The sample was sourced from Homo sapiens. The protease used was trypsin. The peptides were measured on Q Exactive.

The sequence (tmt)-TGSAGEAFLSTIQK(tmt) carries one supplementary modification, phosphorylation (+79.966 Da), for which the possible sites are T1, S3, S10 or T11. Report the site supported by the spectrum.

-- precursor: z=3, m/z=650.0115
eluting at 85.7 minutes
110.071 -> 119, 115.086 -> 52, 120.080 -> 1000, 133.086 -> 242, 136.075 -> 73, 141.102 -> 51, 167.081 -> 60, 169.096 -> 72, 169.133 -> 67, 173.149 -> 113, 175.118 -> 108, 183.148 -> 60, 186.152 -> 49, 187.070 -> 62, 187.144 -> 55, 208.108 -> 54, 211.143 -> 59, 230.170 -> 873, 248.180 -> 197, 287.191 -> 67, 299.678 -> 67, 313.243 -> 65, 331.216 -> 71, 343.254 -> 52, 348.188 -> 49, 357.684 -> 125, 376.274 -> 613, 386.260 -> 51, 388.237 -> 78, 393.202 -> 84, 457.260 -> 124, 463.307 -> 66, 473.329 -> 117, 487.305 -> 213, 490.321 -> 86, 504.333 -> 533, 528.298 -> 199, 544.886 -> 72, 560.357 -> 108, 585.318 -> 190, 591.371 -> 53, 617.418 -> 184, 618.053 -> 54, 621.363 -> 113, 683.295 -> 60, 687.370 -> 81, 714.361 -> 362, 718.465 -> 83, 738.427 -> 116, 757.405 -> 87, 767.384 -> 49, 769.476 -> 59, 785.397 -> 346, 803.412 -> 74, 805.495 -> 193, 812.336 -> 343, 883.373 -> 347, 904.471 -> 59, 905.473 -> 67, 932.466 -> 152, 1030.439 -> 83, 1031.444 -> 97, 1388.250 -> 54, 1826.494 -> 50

When tested against b1 at 331.216 and b2 at 388.237, the placement at S3 holds and the placement at T1 does not. It is S3, and not S10, that fits y5 at 805.495, b6 at 812.336 and b7 at 883.373. Placement on S3 fits y5 at 805.495, b6 at 812.336 and b7 at 883.373; placement on T11 does not. The modification is on S3: (tmt)-TGS(ph)AGEAFLSTIQK(tmt).

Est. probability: 0.99
Interpreted peaks: 120.080 immonium F | 187.070 int GE | 230.170 tag ion | 331.216 b1 | 348.188 int FLS | 376.274 y1 | 388.237 b2 | 457.260 b3-H3PO4 | 487.305 y2-NH3 | 504.333 y2 | 528.298 b4-H3PO4 | 585.318 b5-H3PO4 | 617.418 y3 | 683.295 b5 | 714.361 b6-H3PO4 | 718.465 y4 | 785.397 b7-H3PO4 | 805.495 y5 | 812.336 b6 | 883.373 b7 | 932.466 b8-H3PO4 | 1030.439 b8 | 1031.444 b8 iso1